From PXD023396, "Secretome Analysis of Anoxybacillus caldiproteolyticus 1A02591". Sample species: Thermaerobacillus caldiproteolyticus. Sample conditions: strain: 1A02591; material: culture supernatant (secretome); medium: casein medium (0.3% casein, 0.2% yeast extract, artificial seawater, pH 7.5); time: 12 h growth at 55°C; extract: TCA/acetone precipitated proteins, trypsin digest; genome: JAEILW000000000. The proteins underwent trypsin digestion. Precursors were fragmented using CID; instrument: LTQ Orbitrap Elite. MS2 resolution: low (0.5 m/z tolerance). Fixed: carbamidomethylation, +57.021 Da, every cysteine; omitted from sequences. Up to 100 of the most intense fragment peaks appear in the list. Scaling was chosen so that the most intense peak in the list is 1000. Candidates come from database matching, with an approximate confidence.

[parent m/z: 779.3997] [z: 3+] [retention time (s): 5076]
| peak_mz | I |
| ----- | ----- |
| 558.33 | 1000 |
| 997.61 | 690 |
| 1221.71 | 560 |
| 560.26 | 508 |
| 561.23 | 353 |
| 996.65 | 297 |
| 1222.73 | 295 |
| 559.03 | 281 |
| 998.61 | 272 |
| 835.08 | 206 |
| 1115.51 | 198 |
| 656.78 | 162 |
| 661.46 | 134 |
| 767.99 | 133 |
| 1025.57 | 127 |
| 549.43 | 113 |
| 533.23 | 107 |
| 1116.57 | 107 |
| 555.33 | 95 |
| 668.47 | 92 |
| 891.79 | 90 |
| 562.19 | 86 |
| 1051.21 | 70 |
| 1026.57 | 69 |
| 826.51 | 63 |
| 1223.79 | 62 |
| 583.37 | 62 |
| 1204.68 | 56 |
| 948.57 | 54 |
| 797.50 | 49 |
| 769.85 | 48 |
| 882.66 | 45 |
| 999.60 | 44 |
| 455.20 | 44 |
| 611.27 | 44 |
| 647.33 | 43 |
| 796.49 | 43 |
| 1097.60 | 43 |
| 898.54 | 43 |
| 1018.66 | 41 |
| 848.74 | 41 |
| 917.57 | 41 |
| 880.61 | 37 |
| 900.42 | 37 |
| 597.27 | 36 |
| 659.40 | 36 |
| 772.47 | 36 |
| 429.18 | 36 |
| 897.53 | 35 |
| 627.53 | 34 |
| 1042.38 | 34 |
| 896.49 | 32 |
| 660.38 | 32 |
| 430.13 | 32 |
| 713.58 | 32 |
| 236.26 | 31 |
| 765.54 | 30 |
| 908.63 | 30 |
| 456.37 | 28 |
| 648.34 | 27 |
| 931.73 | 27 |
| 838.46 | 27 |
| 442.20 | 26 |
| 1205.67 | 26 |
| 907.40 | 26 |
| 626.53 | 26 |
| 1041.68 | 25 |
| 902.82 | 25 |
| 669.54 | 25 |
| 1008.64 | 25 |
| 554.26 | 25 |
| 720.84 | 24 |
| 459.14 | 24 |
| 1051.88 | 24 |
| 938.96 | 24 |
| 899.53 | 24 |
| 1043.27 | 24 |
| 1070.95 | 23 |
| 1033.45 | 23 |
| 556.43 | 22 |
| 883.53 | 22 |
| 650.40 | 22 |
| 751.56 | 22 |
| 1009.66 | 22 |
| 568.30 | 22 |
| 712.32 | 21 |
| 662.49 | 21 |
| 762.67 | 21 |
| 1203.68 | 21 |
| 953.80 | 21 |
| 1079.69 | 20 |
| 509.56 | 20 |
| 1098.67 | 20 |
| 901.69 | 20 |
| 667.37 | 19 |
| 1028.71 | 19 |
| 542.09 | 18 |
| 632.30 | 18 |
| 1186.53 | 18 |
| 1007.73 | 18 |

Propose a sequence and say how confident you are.
AALDALLNNEPVPTQQKPSIGC
Confidence: 99%
Competing matches: n/a

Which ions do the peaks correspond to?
[(533.23, "y5"), (661.46, "y6"), (917.57, "y8"), (1115.51, "y10"), (558.33, "y10^2+"), (656.78, "y12^2+"), (835.08, "y15^2+"), (891.79, "y16^2+"), (442.20, "b5"), (555.33, "b6"), (668.47, "b7"), (896.49, "b9"), (1025.57, "b10"), (1221.71, "b12"), (1051.21, "b20^2+"), (1079.69, "b21^2+"), (900.42, "y8-NH3"), (650.40, "b7-H2O"), (1203.68, "b12-H2O"), (997.61, "a10"), (556.43, "b6 isotope"), (662.49, "y6 isotope"), (669.54, "b7 isotope"), (1026.57, "b10 isotope"), (1116.57, "y10 isotope"), (1222.73, "b12 isotope")]

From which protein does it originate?
Peroxiredoxin (HNR31_002113, A0A7V9Z7E9), residues 158 to 179.